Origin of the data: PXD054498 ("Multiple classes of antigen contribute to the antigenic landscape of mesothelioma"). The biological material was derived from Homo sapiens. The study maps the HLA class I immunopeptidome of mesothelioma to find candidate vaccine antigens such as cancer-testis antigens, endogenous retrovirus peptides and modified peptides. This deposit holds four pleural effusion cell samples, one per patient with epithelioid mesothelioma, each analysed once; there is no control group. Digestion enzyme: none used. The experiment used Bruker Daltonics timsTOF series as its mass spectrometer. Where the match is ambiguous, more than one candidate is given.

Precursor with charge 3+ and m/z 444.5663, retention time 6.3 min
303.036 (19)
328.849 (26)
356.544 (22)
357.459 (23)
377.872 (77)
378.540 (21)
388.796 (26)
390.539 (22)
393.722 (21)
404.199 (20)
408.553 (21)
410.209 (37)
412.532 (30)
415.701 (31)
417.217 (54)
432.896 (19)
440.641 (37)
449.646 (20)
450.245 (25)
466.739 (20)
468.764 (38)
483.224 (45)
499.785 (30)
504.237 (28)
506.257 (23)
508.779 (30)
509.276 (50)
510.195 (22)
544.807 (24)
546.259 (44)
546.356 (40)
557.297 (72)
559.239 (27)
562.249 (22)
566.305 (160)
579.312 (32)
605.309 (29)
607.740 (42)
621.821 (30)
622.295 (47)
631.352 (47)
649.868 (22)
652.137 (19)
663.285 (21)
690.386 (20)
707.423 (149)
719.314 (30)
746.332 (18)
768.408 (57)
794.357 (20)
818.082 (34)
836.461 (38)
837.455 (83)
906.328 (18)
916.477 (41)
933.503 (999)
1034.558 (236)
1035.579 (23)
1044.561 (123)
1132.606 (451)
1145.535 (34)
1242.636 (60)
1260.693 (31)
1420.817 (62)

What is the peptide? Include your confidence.
- AEPTPEKEKRF (prob. 0.99)

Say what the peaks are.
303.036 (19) unassigned
328.849 (26) unassigned
356.544 (22) unassigned
357.459 (23) unassigned
377.872 (77) y9 3+
378.540 (21) unassigned
388.796 (26) unassigned
390.539 (22) unassigned
393.722 (21) unassigned
404.199 (20) unassigned
408.553 (21) unassigned
410.209 (37) y6-NH3 2+
412.532 (30) unassigned
415.701 (31) unassigned
417.217 (54) unassigned
432.896 (19) unassigned
440.641 (37) unassigned
449.646 (20) unassigned
450.245 (25) unassigned
466.739 (20) unassigned
468.764 (38) unassigned
483.224 (45) unassigned
499.785 (30) unassigned
504.237 (28) unassigned
506.257 (23) unassigned
508.779 (30) y8-H2O 2+
509.276 (50) y8-NH3 2+
510.195 (22) unassigned
544.807 (24) unassigned
546.259 (44) unassigned
546.356 (40) unassigned
557.297 (72) y9-H2O 2+
559.239 (27) unassigned
562.249 (22) unassigned
566.305 (160) y9 2+
579.312 (32) y4
605.309 (29) unassigned
607.740 (42) unassigned
621.821 (30) y10-H2O 2+
622.295 (47) y10-NH3 2+
631.352 (47) unassigned
649.868 (22) unassigned
652.137 (19) unassigned
663.285 (21) unassigned
690.386 (20) y5-NH3
707.423 (149) y5
719.314 (30) unassigned
746.332 (18) unassigned
768.408 (57) unassigned
794.357 (20) unassigned
818.082 (34) unassigned
836.461 (38) y6
837.455 (83) unassigned
906.328 (18) unassigned
916.477 (41) y7-NH3
933.503 (999) y7
1034.558 (236) y8
1035.579 (23) unassigned
1044.561 (123) unassigned
1132.606 (451) unassigned
1145.535 (34) unassigned
1242.636 (60) y10-H2O
1260.693 (31) y10
1420.817 (62) unassigned